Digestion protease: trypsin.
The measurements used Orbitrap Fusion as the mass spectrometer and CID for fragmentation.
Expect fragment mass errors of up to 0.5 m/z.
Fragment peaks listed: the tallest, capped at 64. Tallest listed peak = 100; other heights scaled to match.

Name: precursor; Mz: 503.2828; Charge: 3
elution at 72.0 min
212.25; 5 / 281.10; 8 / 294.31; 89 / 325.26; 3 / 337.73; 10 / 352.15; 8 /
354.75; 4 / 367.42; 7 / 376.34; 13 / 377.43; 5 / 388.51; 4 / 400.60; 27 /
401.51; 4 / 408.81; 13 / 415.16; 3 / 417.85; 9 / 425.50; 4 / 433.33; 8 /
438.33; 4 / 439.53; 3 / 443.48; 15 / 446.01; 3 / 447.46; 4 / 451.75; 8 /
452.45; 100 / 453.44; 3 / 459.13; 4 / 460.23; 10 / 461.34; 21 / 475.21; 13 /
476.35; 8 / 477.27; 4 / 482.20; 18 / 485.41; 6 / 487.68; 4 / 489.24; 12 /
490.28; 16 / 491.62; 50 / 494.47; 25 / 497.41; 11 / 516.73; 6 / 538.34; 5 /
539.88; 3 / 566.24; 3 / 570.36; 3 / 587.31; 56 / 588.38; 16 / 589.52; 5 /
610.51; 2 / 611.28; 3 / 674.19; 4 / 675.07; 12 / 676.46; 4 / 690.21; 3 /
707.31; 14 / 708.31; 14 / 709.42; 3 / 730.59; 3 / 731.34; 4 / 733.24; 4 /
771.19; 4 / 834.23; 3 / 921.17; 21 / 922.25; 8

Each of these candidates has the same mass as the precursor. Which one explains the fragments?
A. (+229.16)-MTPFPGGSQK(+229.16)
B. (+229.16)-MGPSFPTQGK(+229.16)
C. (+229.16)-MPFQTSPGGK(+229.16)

C fits best. Matched fragment ions of the b and y series: 3 for A, 6 for B and 12 for C.

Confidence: 99%
Fragment matches:
ion	m/z
y7^2	452.45
y4^2	294.31
y4	587.31
b6^2	461.34
y3	490.28
y4+i	588.38
y1	376.34
b5-18^2	408.81
parent-18^3	497.41
y5^2	337.73
b5^2	417.85
y2	433.33
y1+i	377.43
b4	733.24
y4-17	570.36